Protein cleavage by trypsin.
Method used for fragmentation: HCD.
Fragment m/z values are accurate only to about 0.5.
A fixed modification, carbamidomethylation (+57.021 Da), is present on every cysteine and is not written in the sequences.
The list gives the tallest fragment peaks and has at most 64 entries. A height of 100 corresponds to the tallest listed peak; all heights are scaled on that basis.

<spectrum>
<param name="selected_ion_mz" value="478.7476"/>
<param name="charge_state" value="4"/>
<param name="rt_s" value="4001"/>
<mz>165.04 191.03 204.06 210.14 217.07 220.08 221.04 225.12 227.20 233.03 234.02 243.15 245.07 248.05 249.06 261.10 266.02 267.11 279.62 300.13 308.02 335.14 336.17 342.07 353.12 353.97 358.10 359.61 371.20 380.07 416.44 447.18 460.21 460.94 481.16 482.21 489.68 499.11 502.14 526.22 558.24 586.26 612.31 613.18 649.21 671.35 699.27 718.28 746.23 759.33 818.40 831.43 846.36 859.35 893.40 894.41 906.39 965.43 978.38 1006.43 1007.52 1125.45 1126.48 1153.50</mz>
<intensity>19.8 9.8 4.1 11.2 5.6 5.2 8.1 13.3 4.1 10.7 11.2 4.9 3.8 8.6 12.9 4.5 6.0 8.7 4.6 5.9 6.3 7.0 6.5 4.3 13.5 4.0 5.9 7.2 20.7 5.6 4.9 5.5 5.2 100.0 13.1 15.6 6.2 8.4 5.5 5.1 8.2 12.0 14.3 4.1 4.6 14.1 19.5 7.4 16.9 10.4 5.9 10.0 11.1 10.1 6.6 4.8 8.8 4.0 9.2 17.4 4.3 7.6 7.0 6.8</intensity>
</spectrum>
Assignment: FCANRPFLFFIQHSK
Conf.: firm, 99%
Modifications: only the fixed ones
Formula: C91H130N24O20S
Matched intensity: 33%
Bond coverage: 10 of 14
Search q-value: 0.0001
Neutral mass: 1910.961 Da
Fragment annotation: 234.02 = y_2, 371.20 = y_3, 499.11 = y_4, 612.31 = y_5, 759.33 = y_6, 906.39 = y_7, 308.02 = b_2, 649.21 = b_5, 746.23 = b_6, 893.40 = b_7, 447.18 = b_7(2+), 1006.43 = b_8, 1153.50 = b_9, 217.07 = y_2-NH3, 353.12 = y_3-H2O, 481.16 = y_4-H2O, 482.21 = y_4-NH3, 718.28 = a_6, 353.97 = y_3-H2O 13C, 613.18 = y_5 13C, 894.41 = b_7 13C, 1007.52 = b_8 13C